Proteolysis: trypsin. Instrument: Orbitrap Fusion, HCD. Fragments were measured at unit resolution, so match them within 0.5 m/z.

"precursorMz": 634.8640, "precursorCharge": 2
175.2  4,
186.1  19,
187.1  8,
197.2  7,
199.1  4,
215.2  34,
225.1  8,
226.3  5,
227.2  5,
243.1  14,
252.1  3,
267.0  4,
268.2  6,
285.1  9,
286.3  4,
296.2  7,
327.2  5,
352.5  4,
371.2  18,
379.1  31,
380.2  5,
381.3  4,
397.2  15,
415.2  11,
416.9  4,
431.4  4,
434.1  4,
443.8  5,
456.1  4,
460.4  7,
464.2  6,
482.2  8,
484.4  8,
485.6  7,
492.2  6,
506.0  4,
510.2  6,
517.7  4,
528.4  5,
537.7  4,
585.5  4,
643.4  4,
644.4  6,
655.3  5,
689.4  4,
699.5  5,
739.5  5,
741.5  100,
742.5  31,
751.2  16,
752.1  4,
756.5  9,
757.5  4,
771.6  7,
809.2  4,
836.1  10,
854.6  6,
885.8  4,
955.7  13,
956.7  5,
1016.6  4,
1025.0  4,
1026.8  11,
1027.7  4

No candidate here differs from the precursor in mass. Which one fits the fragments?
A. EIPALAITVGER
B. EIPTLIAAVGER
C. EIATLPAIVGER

Candidate C. Tally of matched b and y ions: 5 for A, 6 for B and 12 for C.

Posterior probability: 99%
Interpreted peaks:
175.2  y1
460.4  y4
644.4  y6
741.5  y7
371.2  y7++
854.6  y8
955.7  y9
1026.8  y10
243.1  b2
415.2  b4
528.4  b5
225.1  b2-H2O
296.2  b3-H2O
397.2  b4-H2O
215.2  a2
742.5  y7 iso1
956.7  y9 iso1
1027.7  y10 iso1